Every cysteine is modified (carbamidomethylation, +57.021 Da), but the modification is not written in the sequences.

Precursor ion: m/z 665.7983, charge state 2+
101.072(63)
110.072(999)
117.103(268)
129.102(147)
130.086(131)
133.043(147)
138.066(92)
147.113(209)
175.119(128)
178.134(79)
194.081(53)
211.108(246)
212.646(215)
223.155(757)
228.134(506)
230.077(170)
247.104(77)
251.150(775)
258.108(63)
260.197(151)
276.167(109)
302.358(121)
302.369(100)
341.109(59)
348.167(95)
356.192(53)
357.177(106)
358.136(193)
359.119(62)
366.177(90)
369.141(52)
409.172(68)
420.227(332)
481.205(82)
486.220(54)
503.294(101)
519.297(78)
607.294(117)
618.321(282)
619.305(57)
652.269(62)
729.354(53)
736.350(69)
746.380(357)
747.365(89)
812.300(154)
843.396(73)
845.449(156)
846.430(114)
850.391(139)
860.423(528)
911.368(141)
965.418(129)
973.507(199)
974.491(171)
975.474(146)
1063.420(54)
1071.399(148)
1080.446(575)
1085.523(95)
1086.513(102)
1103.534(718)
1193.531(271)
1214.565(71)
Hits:
- HLDDNGCVCLK, 99%
Error: +1.1 ppm | Intensity explained: 49% | Bonds covered: 10 of 10 | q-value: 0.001
Peak identities:
101.072(63) <unassigned>
110.072(999) <Imm-H>
117.103(268) <unassigned>
129.102(147) <y1-H2O+>
130.086(131) <y1-NH3+>
133.043(147) <Imm-C(cam)>
138.066(92) <unassigned>
147.113(209) <y1+>
175.119(128) <unassigned>
178.134(79) <unassigned>
194.081(53) <unassigned>
211.108(246) <unassigned>
212.646(215) <unassigned>
223.155(757) <a2+>
228.134(506) <unassigned>
230.077(170) <int. DN>
247.104(77) <unassigned>
251.150(775) <b2+>
258.108(63) <unassigned>
260.197(151) <y2+>
276.167(109) <unassigned>
302.358(121) <unassigned>
302.369(100) <unassigned>
341.109(59) <unassigned>
348.167(95) <b3-H2O+>
356.192(53) <unassigned>
357.177(106) <unassigned>
358.136(193) <unassigned>
359.119(62) <unassigned>
366.177(90) <b3+>
369.141(52) <unassigned>
409.172(68) <unassigned>
420.227(332) <y3+>
481.205(82) <b4+>
486.220(54) <unassigned>
503.294(101) <unassigned>
519.297(78) <y4+>
607.294(117) <unassigned>
618.321(282) <unassigned>
619.305(57) <unassigned>
652.269(62) <b6+>
729.354(53) <unassigned>
736.350(69) <y6+>
746.380(357) <unassigned>
747.365(89) <unassigned>
812.300(154) <b7+>
843.396(73) <unassigned>
845.449(156) <unassigned>
846.430(114) <unassigned>
850.391(139) <y7+>
860.423(528) <unassigned>
911.368(141) <b8+>
965.418(129) <y8+>
973.507(199) <unassigned>
974.491(171) <unassigned>
975.474(146) <unassigned>
1063.420(54) <y9-NH3+>
1071.399(148) <b9+>
1080.446(575) <y9+>
1085.523(95) <unassigned>
1086.513(102) <unassigned>
1103.534(718) <unassigned>
1193.531(271) <y10+>
1214.565(71) <unassigned>

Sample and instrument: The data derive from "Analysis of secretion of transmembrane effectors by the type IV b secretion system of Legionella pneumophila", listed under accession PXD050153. The biological source of the sample is Legionella pneumophila. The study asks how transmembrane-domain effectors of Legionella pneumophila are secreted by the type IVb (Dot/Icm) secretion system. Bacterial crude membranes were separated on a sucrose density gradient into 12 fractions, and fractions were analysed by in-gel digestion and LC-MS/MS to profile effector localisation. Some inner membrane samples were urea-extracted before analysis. Protease: trypsin. The fragmentation method was HCD, and the measurements were made on Q Exactive.